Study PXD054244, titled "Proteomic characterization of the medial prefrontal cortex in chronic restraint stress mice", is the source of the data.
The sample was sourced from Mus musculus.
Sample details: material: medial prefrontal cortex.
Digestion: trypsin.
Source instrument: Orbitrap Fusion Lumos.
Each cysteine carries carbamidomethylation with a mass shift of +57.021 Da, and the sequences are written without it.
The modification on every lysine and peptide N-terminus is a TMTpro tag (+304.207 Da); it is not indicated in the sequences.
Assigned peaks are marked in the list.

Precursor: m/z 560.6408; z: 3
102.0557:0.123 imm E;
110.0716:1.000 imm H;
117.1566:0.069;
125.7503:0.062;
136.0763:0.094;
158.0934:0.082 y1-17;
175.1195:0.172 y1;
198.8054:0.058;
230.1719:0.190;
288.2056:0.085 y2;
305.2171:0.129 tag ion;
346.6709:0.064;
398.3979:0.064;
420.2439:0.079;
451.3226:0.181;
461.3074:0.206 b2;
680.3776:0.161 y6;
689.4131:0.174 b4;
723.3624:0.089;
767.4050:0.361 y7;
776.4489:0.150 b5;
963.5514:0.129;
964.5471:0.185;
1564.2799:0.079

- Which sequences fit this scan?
  GVVESHSSFGTLR, probability 99%

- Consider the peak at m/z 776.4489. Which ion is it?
  m/z 776.4489 is due to b5, that is, the first 5 residues (GVVES), charge 1+.

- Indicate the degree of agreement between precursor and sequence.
  The error is +2.5 ppm, given a calculated m/z of 560.6394.